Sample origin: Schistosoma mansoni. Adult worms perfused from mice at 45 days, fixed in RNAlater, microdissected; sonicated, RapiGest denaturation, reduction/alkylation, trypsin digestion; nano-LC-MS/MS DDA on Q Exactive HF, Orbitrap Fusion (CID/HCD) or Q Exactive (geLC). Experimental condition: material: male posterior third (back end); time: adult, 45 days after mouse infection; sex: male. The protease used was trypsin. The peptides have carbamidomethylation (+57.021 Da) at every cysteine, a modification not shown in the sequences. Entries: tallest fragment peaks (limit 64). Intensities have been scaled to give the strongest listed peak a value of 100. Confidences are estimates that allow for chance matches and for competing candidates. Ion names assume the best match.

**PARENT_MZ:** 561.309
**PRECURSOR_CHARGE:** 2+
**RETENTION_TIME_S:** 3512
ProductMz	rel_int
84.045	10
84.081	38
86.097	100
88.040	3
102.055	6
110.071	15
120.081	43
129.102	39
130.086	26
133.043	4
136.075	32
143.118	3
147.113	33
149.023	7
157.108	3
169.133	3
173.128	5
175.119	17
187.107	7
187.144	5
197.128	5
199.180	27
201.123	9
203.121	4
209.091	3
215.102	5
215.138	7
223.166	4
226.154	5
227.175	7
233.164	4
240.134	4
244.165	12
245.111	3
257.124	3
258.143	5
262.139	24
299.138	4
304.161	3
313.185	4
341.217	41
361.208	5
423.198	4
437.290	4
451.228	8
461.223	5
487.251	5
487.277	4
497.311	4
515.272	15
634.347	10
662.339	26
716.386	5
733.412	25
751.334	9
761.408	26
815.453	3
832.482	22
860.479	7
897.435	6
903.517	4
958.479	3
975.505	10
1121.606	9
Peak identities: 147.113 = y1 | 262.139 = y2 | 361.208 = y3 | 515.272 = b4 | 662.339 = b5 | 761.408 = b6 | 860.479 = b7 | 975.505 = b8 | 129.102 = y1-H2O | 130.086 = y1-NH3 | 245.111 = y2-NH3 | 958.479 = b8-NH3 | 487.277 = a4 | 634.347 = a5 | 733.412 = a6 | 832.482 = a7 | 1121.606 = precursor | 84.081 = K-NH3 immonium | 88.040 = D immonium | 120.081 = F immonium
What it could be:
1) RPNFFVVDK	high
Mods: none
Calculated mass: 1120.6029 Da
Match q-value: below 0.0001
Source protein: V-type proton ATPase subunit F (G4VCC0)
Residues: 36-44
Protein's organism: Schistosoma mansoni